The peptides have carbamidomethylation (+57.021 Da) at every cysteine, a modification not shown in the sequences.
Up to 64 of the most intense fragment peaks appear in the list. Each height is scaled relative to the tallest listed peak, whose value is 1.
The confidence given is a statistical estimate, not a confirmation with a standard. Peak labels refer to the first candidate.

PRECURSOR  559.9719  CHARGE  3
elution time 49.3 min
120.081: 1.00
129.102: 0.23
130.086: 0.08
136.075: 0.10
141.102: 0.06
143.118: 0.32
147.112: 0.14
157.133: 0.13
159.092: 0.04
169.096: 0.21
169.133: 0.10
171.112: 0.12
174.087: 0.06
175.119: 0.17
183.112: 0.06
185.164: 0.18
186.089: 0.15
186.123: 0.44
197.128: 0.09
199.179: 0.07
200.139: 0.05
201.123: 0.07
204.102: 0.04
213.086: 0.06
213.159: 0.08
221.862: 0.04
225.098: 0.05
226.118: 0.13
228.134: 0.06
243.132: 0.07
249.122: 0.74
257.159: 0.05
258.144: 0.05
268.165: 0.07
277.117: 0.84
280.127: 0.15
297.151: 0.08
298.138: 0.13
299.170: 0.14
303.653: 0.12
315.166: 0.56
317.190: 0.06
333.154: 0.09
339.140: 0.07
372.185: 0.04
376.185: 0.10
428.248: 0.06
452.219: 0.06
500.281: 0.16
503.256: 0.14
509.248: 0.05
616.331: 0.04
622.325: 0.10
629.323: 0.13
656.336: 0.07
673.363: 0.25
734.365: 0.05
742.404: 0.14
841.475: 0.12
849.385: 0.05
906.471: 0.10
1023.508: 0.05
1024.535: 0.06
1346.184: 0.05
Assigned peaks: 147.11 (y1); 503.26 (y4); 616.33 (y5); 673.36 (y6); 171.11 (b2); 372.19 (b4); 509.25 (b5); 622.33 (b6); 906.47 (b9); 129.10 (y1-H2O); 130.09 (y1-NH3); 258.14 (y2-NH3); 656.34 (y6-NH3); 143.12 (a2); 257.16 (a3)
Suggested sequence: AVNSHLLGNVGINNQK
Reliability: high
Could also be: -
Modified residues: none
Theoretical neutral mass: 1676.8958 Da
Precursor error: -1.2 ppm
Backbone bonds with an ion: 9 of 15
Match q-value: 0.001

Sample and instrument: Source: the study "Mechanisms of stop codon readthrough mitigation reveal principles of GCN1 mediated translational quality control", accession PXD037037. The study covers Caenorhabditis elegans and Homo sapiens. The proteins underwent trypsin digestion. These are HCD spectra acquired on Q Exactive HF.